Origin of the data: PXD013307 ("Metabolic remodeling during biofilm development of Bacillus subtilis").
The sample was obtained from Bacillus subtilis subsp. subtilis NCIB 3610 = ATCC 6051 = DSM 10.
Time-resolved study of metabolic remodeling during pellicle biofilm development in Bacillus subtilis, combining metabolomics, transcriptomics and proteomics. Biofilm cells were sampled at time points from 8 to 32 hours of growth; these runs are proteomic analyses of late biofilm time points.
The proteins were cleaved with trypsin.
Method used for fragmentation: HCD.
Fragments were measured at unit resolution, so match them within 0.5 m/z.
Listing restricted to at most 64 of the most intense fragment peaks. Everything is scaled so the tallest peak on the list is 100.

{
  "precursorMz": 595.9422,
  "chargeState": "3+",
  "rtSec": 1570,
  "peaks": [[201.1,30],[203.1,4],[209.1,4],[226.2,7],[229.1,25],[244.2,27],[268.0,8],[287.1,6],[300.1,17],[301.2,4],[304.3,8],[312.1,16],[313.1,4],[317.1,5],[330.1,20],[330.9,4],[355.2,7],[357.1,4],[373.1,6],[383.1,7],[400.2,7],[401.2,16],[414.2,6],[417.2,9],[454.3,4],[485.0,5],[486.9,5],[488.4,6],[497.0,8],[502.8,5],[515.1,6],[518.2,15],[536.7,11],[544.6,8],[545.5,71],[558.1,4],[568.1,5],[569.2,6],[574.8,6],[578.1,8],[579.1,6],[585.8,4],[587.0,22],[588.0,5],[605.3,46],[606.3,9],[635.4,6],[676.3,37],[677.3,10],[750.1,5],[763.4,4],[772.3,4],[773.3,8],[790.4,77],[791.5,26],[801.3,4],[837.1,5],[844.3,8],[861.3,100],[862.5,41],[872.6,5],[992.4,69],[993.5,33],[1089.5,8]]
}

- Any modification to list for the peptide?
  Yes, as follows: oxidation on M2.

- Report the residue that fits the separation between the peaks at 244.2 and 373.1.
  Gap of 128.9 observed, consistent with residue mass 129.0 for glutamate (E).

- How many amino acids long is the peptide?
  It has 14 residues.

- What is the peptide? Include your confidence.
  IM[Oxidation]DRFDKNDFDEPK
Match confidence: confident, 99%

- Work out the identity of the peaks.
  226.2 (y2-H2O); 244.2 (y2); 355.2 (y3-H2O); 373.1 (y3); 497.0 (y8^2); 545.5 (y9-H2O^2); 635.4 (y5); 837.1 (y13^2); 992.4 (y8); 993.5 (y8 isotope); 1089.5 (y9-H2O)

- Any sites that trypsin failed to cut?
  Missed cleavage count: 2; located after R4 and K7.

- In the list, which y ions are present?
  y2, y3, y5, y8 and y13.